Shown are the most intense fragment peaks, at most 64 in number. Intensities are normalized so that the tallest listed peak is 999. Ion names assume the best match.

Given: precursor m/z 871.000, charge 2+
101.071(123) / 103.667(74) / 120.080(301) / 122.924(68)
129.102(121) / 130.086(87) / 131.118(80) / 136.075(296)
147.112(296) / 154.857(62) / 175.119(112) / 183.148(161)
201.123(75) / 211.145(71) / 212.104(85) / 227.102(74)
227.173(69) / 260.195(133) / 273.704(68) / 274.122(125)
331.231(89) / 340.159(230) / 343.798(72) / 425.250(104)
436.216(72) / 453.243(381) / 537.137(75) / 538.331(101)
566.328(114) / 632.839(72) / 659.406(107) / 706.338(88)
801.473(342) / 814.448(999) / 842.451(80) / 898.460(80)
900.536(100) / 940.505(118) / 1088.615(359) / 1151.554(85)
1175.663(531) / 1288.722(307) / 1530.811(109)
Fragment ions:
- immonium Q, 101.071
- y1-H2O, 129.102
- y1-NH3, 130.086
- y1, 147.112
- a2, 183.148
- LS internal, 201.123
- b2, 211.145
- PGG internal, 212.104
- y2, 260.195
- y3, 331.231
- PGGQ internal, 340.159
- a5, 425.250
- b5-NH3, 436.216
- b5, 453.243
- a6, 538.331
- b6, 566.328
- y6, 659.406
- y8, 801.473
- y17++, 814.448
- y9, 900.536
- b10, 940.505
- y11, 1088.615
- y12, 1175.663
- y13, 1288.722
- y16, 1530.811
ID: LPGGQLSSTVAASLQALK
How sure: 0.99
Lower-ranked matches: -
Modifications: none
Theoretical neutral mass: 1739.9781 Da
Bond coverage: 11 of 17
Protein: HEAT repeat-containing protein 5A (HEATR5A, Q86XA9)
Position in protein: 1764-1781
Protein's organism: Homo sapiens
Observed mass: 1739.985 Da

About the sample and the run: In terms of species, the sample is from Homo sapiens. Sample conditions: fraction: 08. The protease here was trypsin. Method used for fragmentation: HCD.